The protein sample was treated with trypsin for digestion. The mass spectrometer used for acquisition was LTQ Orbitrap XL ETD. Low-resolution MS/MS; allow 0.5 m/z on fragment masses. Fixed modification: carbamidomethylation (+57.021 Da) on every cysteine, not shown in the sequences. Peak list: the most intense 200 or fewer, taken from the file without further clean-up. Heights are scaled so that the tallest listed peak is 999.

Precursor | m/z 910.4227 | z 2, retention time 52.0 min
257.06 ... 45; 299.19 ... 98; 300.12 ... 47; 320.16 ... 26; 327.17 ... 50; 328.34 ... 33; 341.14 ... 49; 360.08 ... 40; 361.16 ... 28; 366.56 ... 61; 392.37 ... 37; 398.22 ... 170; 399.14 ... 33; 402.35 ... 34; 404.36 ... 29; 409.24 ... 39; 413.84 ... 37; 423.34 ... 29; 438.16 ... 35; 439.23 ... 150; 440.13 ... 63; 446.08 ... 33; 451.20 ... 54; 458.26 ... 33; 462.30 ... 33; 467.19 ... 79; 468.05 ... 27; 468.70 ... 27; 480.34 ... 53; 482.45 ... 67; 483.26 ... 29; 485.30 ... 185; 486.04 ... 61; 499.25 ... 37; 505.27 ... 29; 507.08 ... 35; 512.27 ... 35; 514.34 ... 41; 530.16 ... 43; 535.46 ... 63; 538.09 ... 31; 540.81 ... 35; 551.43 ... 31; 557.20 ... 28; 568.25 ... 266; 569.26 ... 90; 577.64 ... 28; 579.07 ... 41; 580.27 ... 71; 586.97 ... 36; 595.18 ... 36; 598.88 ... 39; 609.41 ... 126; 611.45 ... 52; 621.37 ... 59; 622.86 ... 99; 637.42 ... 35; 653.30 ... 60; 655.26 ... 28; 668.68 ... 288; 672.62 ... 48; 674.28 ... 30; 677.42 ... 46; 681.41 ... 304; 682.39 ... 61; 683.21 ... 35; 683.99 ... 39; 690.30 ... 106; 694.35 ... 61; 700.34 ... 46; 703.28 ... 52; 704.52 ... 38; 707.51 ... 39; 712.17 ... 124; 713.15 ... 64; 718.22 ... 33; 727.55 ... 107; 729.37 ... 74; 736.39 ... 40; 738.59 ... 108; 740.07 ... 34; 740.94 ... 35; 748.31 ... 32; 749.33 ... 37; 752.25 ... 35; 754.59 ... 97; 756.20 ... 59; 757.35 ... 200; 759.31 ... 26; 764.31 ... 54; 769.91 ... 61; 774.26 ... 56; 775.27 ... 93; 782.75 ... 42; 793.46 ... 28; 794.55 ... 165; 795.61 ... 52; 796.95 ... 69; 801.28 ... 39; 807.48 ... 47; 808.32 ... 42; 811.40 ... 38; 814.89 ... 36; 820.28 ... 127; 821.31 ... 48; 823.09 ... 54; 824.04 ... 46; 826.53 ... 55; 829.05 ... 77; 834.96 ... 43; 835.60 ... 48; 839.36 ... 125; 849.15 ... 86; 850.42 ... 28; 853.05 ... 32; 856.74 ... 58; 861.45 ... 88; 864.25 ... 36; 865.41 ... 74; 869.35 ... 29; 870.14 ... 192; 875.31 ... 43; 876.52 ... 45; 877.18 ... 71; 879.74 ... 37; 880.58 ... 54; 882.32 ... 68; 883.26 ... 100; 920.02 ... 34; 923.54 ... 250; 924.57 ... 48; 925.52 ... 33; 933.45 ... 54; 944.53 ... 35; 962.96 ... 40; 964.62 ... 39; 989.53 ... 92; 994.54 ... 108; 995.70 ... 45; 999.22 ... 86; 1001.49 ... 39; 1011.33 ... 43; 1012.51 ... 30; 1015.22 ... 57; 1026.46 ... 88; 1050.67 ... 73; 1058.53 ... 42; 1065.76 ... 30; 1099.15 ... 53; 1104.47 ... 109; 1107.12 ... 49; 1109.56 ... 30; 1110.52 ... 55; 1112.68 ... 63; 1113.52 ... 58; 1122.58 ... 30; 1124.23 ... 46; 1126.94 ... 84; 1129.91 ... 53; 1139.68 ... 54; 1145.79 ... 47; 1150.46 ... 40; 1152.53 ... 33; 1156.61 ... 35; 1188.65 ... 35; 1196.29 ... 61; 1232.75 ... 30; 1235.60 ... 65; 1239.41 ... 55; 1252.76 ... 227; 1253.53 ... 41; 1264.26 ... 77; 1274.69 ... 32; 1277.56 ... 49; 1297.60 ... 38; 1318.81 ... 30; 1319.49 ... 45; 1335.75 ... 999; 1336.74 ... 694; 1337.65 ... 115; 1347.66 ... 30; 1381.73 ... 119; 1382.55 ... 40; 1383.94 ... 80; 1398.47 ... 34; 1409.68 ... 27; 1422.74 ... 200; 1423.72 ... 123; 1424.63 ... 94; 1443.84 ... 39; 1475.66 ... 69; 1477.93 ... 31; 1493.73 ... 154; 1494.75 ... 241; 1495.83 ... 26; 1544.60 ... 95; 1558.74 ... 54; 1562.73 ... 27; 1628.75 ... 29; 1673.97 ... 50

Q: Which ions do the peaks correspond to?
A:
- a(2), 299.19
- b(2), 327.17
- b(3), 398.22
- b(3) 13C, 399.14
- y(3), 439.23
- b(4), 485.30
- y(4), 568.25
- y(4) 13C, 569.26
- y(11)²⁺, 668.68
- y(5), 681.41
- y(5) 13C, 682.39
- y(12)²⁺, 712.17
- y(13)-H2O²⁺, 738.59
- y(6), 794.55
- y(6) 13C, 795.61
- y(7), 923.54
- y(7) 13C, 924.57
- y(8), 994.54
- y(8) 13C, 995.70
- b(9), 1026.46
- y(9), 1109.56
- b(11), 1252.76
- y(11), 1335.75
- y(11) 13C, 1336.74
- b(12), 1381.73
- b(12) 13C, 1382.55
- y(12), 1422.74
- y(12) 13C, 1423.72
- y(13), 1493.73
- b(13), 1544.60

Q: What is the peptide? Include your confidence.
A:
- YYASPEDAELIEYTR - 99%

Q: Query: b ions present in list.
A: b2, b3, b4, b9, b11, b12 and b13.

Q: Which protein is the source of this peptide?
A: EF-hand domain-containing protein (TCDM_00671, V5DT33), residues 672 to 686.

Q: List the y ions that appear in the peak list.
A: y3, y4, y5, y6, y7, y8, y9, y11, y12 and y13.